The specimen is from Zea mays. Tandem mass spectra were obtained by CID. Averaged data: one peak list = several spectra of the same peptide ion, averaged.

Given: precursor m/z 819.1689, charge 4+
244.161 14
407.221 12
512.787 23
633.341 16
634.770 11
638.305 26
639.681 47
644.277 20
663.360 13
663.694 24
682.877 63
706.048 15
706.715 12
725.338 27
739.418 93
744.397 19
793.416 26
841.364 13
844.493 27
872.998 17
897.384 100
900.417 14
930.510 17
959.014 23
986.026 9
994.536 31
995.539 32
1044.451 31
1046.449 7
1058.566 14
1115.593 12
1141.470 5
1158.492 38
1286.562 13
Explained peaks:
244.161  y2+
407.221  y3+
638.305  y6+
725.338  y7+
897.384  y9+
1044.451  y10+
1158.492  y11+
1286.562  y12+
633.341  b11++
682.877  b12++
739.418  b13++
844.493  b15++
872.998  b16++
930.510  b17++
959.014  b18++
639.681  b18+++
994.536  b19++
663.360  b19+++
1058.566  b20++
706.048  b20+++
1115.593  b21++
1141.470  y11-NH3+
634.770  y12-H2O++
841.364  y17-H2O++
986.026  b19-NH3++
663.694  b19+++ 13C
Putative peptide: HPQSLPIHLIEVLPLGDGAQNFGDSSGSYPK
Estimated probability: 99%
Formula: C147H225N39O46; Theoretical neutral mass: 3272.6466 Da; Matched intensity: 82%